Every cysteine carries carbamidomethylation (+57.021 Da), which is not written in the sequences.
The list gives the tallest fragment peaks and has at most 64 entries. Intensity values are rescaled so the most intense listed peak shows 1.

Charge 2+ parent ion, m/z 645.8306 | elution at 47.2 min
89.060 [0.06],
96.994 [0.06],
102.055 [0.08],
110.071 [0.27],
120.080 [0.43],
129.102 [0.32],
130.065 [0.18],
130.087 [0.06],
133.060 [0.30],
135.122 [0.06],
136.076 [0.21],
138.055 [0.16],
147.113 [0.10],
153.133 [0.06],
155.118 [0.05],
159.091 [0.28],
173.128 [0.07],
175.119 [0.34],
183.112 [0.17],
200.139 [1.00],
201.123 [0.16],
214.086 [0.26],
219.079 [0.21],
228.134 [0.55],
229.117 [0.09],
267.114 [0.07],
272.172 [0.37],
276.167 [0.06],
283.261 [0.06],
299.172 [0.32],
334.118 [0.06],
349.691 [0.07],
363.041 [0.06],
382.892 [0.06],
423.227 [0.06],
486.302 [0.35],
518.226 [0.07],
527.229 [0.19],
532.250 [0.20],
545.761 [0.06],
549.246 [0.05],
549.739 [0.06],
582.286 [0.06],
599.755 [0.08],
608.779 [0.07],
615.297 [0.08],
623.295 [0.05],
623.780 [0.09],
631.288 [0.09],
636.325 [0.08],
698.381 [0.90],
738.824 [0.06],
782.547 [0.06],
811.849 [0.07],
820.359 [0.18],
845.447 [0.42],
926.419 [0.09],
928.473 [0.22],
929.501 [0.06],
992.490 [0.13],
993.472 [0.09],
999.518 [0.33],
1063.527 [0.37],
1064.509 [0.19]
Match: NLAM(ox)FPDTIPR (99%)
Elemental formula: C57H91N15O17S
Monoisotopic mass: 1289.6438 Da
Mass error: +2.2 ppm
Explained intensity: 51%
Cleavages seen: 7 of 10
Precursor neutral mass: 1289.647 Da
Peak identities:
89.060 [0.06] <unassigned>,
96.994 [0.06] <unassigned>,
102.055 [0.08] <unassigned>,
110.071 [0.27] <unassigned>,
120.080 [0.43] <imm. F>,
129.102 [0.32] <unassigned>,
130.065 [0.18] <unassigned>,
130.087 [0.06] <unassigned>,
133.060 [0.30] <unassigned>,
135.122 [0.06] <unassigned>,
136.076 [0.21] <unassigned>,
138.055 [0.16] <unassigned>,
147.113 [0.10] <unassigned>,
153.133 [0.06] <unassigned>,
155.118 [0.05] <unassigned>,
159.091 [0.28] <unassigned>,
173.128 [0.07] <unassigned>,
175.119 [0.34] <y1>,
183.112 [0.17] <unassigned>,
200.139 [1.00] <a2>,
201.123 [0.16] <unassigned>,
214.086 [0.26] <unassigned>,
219.079 [0.21] <internal AM(ox)>,
228.134 [0.55] <b2>,
229.117 [0.09] <unassigned>,
267.114 [0.07] <unassigned>,
272.172 [0.37] <y2>,
276.167 [0.06] <unassigned>,
283.261 [0.06] <unassigned>,
299.172 [0.32] <b3>,
334.118 [0.06] <unassigned>,
349.691 [0.07] <y6²⁺>,
363.041 [0.06] <unassigned>,
382.892 [0.06] <unassigned>,
423.227 [0.06] <y7²⁺>,
486.302 [0.35] <y4>,
518.226 [0.07] <unassigned>,
527.229 [0.19] <unassigned>,
532.250 [0.20] <unassigned>,
545.761 [0.06] <unassigned>,
549.246 [0.05] <unassigned>,
549.739 [0.06] <unassigned>,
582.286 [0.06] <unassigned>,
599.755 [0.08] <unassigned>,
608.779 [0.07] <unassigned>,
615.297 [0.08] <unassigned>,
623.295 [0.05] <unassigned>,
623.780 [0.09] <unassigned>,
631.288 [0.09] <unassigned>,
636.325 [0.08] <unassigned>,
698.381 [0.90] <y6>,
738.824 [0.06] <unassigned>,
782.547 [0.06] <unassigned>,
811.849 [0.07] <unassigned>,
820.359 [0.18] <unassigned>,
845.447 [0.42] <y7>,
926.419 [0.09] <unassigned>,
928.473 [0.22] <unassigned>,
929.501 [0.06] <unassigned>,
992.490 [0.13] <y8>,
993.472 [0.09] <unassigned>,
999.518 [0.33] <y9-CH4SO>,
1063.527 [0.37] <y9>,
1064.509 [0.19] <unassigned>

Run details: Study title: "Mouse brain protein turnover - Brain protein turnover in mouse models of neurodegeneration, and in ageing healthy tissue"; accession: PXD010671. Material from Mus musculus was analysed. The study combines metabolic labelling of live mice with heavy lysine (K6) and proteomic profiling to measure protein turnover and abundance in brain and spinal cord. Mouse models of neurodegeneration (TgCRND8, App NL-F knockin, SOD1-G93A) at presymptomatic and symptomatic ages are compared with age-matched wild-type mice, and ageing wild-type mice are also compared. Experimental condition: medium: heavy lysine (13C6-lysine) diet. The proteins had been digested by trypsin. The instrument was Q Exactive, and the fragmentation method was HCD.